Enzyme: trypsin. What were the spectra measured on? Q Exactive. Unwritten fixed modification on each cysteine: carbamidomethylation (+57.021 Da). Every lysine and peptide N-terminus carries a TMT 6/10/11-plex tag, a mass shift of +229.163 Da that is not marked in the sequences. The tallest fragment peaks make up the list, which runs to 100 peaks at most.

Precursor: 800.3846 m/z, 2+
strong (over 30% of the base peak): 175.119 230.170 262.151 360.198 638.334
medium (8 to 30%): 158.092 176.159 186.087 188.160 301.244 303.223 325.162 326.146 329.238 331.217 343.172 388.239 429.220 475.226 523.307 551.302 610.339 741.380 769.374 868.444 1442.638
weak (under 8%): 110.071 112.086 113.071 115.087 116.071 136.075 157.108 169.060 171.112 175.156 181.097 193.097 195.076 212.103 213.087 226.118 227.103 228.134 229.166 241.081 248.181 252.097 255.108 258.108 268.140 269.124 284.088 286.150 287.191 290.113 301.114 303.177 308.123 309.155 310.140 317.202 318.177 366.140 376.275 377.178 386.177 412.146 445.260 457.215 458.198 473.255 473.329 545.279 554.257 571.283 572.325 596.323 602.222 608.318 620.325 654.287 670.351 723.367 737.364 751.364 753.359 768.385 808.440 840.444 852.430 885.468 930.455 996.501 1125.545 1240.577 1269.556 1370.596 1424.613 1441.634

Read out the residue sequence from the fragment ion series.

Converting the precursor at m/z 800.3846 (2+) to neutral mass gives 1598.755 Da.

y series read C-terminus first; origin at water plus a proton (19.018):
y1 175.119: +156.101 = R
y2 303.177: +128.058 = Q
y3 360.198: +57.021 = G
y4 475.226: +115.028 = possibly D
y(n) 1269.556: +794.330 = an unassigned stretch
Final y -> MH+: 330.21 = T with the terminal +229.16

b series from the N-terminal end, starting value H+ (1.007):
b1 331.217: +330.210 = T with the terminal +229.16
b2 388.239: +57.022 = G
b3 551.302: +163.063 = Y
b4 638.334: +87.032 = S
b5 769.374: +131.040 = M
b6 868.444: +99.070 = V
b7 996.501: +128.057 = Q
b8 1125.545: +129.044 = E
b9 1240.577: +115.032 = possibly D
Gap between the last b ion and the whole peptide (MH+, less water): 341.17 = an unassigned stretch

So far the sequence reads TGYSMVQE[gap 115.032]GQR, with masses in place of the unread parts.

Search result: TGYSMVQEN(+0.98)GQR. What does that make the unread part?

The gap of 115.032 is N(+0.98), calculated 115.027.
The whole peptide comes to 1598.756 Da, against 1598.755 measured.

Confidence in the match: 99%
Identified fragments: 175.119 [y1], 303.177 [y2], 360.198 [y3], 475.226 [y4], 1269.556 [y11], 331.217 [b1], 388.239 [b2], 551.302 [b3], 638.334 [b4], 769.374 [b5], 868.444 [b6], 996.501 [b7], 1125.545 [b8], 1240.577 [b9], 157.108 [y1-H2O], 158.092 [y1-NH3], 286.150 [y2-NH3], 343.172 [y3-NH3], 457.215 [y4-H2O], 458.198 [y4-NH3], 620.325 [b4-H2O], 751.364 [b5-H2O], 303.223 [a1], 523.307 [a3], 610.339 [a4], 741.380 [a5], 840.444 [a6], 186.087 [int GQ], 228.134 [int VQ], 258.108 [int QE], 290.113 [int GYS-H2O], 301.114 [int N(+0.98)GQ], 308.123 [int GYS], 112.086 [Imm-R-NH3], 136.075 [Imm-Y], 230.170 [intact tag]